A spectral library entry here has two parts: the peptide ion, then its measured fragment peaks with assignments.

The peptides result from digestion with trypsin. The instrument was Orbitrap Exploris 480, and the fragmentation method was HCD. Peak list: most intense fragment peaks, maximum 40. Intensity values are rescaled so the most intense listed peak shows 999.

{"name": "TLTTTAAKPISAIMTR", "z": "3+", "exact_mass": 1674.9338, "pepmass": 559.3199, "mz_array": [101.071, 104.053, 110.071, 120.081, 129.102, 136.076, 138.055, 143.118, 147.113, 157.133, 175.120, 183.149, 185.092, 185.128, 186.123, 187.109, 187.144, 200.139, 201.123, 207.113, 215.139, 219.080, 243.133, 262.139, 375.226, 413.242, 452.236, 618.340, 630.364, 678.361, 680.889, 719.385, 731.408, 806.413, 875.452, 888.496, 898.436, 903.479, 1016.588, 1087.625], "intensity_array": [85, 61, 89, 118, 406, 206, 115, 72, 145, 134, 129, 75, 110, 210, 76, 60, 999, 117, 66, 79, 446, 60, 63, 275, 252, 80, 311, 63, 112, 172, 97, 83, 386, 111, 80, 673, 120, 202, 63, 65], "label": ["", "M immonium", "", "", "", "", "", "", "", "internal AI-28", "y1", "", "", "internal AI", "", "", "a2", "internal AK", "internal IS", "", "b2", "", "", "", "", "", "", "", "y12^2+", "y6", "y13^2+", "", "y14^2+", "", "", "y8", "", "", "y9", "y10"]}
Estimated probability: 99%